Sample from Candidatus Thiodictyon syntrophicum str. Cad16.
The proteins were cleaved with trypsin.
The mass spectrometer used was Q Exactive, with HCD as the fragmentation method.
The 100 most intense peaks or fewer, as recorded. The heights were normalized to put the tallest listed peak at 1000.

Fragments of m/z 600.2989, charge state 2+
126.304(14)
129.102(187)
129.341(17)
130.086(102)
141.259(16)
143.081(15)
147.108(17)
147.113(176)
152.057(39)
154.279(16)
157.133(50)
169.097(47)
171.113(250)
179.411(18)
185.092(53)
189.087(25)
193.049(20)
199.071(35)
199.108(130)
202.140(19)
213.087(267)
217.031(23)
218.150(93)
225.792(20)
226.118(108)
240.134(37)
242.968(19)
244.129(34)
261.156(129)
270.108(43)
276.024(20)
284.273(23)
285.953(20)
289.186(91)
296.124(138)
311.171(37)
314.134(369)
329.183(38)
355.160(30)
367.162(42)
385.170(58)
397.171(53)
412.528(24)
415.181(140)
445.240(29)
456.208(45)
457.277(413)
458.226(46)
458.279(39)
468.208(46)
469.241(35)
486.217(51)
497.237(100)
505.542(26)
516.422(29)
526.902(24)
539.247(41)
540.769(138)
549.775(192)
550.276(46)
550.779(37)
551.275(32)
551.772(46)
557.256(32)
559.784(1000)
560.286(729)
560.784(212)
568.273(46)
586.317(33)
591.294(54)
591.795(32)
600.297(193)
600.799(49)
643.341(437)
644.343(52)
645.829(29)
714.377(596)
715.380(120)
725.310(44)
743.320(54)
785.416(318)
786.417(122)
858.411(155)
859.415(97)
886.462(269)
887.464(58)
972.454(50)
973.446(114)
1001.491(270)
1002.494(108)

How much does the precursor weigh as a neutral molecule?
(m/z − 1.00728) × 2 = 1198.583 Da.

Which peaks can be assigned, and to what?
129.102 = y1-H2O, 130.086 = y1-NH3, 143.081 = int. AA, 147.113 = y1, 169.097 = int. PA, 171.113 = a2, 185.092 = int. PD-CO, 199.108 = b2, 213.087 = int. PD, 218.150 = y2, 226.118 = int. TAA-H2O, 240.134 = int. PAA, 244.129 = int. TAA, 289.186 = y3, 296.124 = b3-H2O, 311.171 = int. PAAA, 314.134 = b3, 355.160 = int. AGEP, 385.170 = int. PDTA, 397.171 = b4-H2O, 415.181 = b4, 456.208 = int. PDTAA, 457.277 = y5, 458.226 = a5, 458.279 = y5 iso1, 468.208 = b5-H2O, 486.217 = b5, 539.247 = b6-H2O, 540.769 = y12-H2O 2+, 549.775 = y12 2+, 550.276 = y12 2+ iso1, 550.779 = y12 2+ iso2, 557.256 = b6, 586.317 = y6, 591.294 = precursor-H2O 2+, 591.795 = precursor-H2O 2+ iso1, 600.297 = precursor 2+, 600.799 = precursor 2+ iso1, 643.341 = y7, 644.343 = y7 iso1, 714.377 = y8, 715.380 = y8 iso1, 725.310 = b8-H2O, 743.320 = b8, 785.416 = y9, 786.417 = y9 iso1, 886.462 = y10, 887.464 = y10 iso1, 1001.491 = y11, 1002.494 = y11 iso1

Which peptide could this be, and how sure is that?
TPDTAAGEPAAAK (99%)

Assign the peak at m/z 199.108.
The ion b2 gives the peak at m/z 199.108; it corresponds to the first 2 residues (TP), charge 1+.

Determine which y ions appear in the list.
y1, y2, y3, y5, y6, y7, y8, y9, y10, y11 and y12.

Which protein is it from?
Uncharacterized protein (THSYN_22205, A0A2K8UCR9), residues 27 to 39.